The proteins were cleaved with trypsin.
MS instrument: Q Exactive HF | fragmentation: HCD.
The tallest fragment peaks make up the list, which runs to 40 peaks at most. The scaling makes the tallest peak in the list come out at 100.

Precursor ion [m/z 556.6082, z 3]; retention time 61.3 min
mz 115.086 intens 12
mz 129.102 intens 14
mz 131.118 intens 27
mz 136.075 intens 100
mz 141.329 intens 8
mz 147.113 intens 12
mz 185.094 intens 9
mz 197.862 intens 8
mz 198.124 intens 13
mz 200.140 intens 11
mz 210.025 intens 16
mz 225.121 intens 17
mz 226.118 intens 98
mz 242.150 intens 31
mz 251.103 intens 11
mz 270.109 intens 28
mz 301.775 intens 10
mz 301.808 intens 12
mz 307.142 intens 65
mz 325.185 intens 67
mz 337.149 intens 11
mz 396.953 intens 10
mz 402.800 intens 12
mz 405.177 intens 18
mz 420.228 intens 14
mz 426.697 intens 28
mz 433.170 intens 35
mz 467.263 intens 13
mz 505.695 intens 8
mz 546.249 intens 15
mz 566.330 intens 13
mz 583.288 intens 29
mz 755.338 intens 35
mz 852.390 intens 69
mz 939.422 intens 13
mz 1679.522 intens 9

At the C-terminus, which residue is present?
K, that is, lysine.

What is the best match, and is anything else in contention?
LQPQVYSPGDYIC(cam)K
Conf.: firm
Runners-up: n/a

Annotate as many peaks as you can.
y1 at 147.113 | y2 at 307.142 | y3 at 420.228 | y4 at 583.288 | y6 at 755.338 | y7 at 852.390 | y7++ at 426.697 | y8 at 939.422 | b2 at 242.150 | b4 at 467.263 | b5 at 566.330 | y1-H2O at 129.102 | b2-NH3 at 225.121 | int SP at 185.094 | int QP-CO at 198.124 | int QP at 226.118 | int YS at 251.103 | int PGD at 270.109 | int PQV at 325.185 | int YSPG at 405.177 | int PGDY at 433.170 | imm Y at 136.075

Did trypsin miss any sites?
No site was missed.

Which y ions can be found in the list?
y1, y2, y3, y4, y6, y7 and y8.

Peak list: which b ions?
b2, b4 and b5.